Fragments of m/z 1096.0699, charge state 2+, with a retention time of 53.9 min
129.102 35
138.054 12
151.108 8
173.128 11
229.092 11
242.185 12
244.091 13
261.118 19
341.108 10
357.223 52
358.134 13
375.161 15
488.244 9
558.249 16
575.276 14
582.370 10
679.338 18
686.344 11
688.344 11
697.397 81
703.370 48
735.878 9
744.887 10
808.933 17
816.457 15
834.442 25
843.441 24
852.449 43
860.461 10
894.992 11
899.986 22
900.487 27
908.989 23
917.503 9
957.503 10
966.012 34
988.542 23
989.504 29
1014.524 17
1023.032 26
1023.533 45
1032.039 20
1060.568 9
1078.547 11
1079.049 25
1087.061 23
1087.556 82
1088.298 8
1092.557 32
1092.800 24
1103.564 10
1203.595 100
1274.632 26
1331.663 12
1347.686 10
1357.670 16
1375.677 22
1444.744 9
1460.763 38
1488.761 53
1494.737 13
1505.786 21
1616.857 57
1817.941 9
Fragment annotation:
y(2) +NQ 261.12
y(3) +N 375.16
y(4) +L 488.24
y(5) +S 575.28
y(6) +K 703.37
y(7) +L 816.46
y(8) +T 917.50
y(9) +A 988.54
y(10) +D 1103.56
y(12) +EV 1331.66
y(13) +Y 1494.74
b(3) +SLR 357.22
b(5) +PK 582.37
b(6) +D 697.40
b(7) +Y 860.46
b(8) +E 989.50
b(10) +VD 1203.60
b(11) +A 1274.63
b(12) +T 1375.68
b(12)²⁺ 688.34
b(13) +L 1488.76
b(13)²⁺ 744.89
b(14) +K 1616.86
b(14)²⁺ 808.93
b(15)²⁺ +S 852.45
b(16)²⁺ +L 908.99
b(17)²⁺ +N 966.01
b(18)²⁺ +N 1023.03
y(2)-NH3 244.09
y(3)-NH3 358.13
y(5)-NH3 558.25
y(6)-NH3 686.34
b(12)-H2O 1357.67
b(12)-H2O²⁺ 679.34
b(13)-H2O²⁺ 735.88
b(16)-H2O²⁺ 899.99
b(17)-NH3²⁺ 957.50
b(18)-NH3²⁺ 1014.52
a(2) 173.13
a(12) 1347.69
a(13) 1460.76
precursor-H2O²⁺ 1087.06
precursor-NH3²⁺ 1087.56
int(NN) 229.09
int(LK) 242.19
b(16)-H2O²⁺ M+1 900.49
b(18)²⁺ M+1 1023.53
Candidate peptides: {"SLRPKDYEVDATLKSLNNQ": "99%"}
Modifications: none | Calculated mass: 2190.1281 Da | Precursor mass error: -1.3 ppm | Explained intensity: 80% | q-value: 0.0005 | Measured neutral mass: 2190.125 Da

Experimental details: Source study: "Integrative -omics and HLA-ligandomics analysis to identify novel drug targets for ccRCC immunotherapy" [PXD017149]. The material is from Homo sapiens. Conditions of this sample: material: tumor tissue; clinical group: clear cell renal cell carcinoma; extract: HLA class II peptides (Tü39 and L243 immunoprecipitation). The peptides were measured without protease digestion. Which instrument and fragmentation? LTQ Orbitrap and HCD.